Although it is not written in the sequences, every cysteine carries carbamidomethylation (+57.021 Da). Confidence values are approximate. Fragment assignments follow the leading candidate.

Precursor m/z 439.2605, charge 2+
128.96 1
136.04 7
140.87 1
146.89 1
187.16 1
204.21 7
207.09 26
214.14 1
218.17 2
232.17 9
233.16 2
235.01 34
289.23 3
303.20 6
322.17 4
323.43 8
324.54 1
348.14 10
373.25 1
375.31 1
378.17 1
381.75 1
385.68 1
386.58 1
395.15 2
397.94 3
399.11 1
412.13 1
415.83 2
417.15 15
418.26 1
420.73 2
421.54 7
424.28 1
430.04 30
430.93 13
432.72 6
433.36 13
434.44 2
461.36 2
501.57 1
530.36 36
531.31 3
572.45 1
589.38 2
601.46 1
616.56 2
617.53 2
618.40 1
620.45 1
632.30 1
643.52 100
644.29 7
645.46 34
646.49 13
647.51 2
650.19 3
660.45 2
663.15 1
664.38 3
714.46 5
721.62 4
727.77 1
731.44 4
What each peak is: y_2 = 218.17 | y_3 = 289.23 | y_4 = 417.15 | y_5 = 530.36 | y_6 = 643.52 | y_6^2+ = 322.17 | b_2 = 235.01 | b_3 = 348.14 | b_4 = 461.36 | b_6 = 660.45 | b_7 = 731.44 | a_2 = 207.09 | a_4 = 433.36 | prec-18^2+ = 430.04 | y_4 isotope = 418.26 | y_5 isotope = 531.31
Best candidate: YAIIQAAK - high
Elemental formula: C41H68N10O11; Calculated mass: 876.5069 Da; Mass error: -0.5 ppm; Cleavages seen: 6 of 7; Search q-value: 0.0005; Precursor neutral mass: 876.506 Da

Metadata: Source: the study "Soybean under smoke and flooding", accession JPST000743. The peptides come from proteins digested with trypsin. The data come from LTQ Orbitrap. MS2 resolution: low (0.5 m/z tolerance).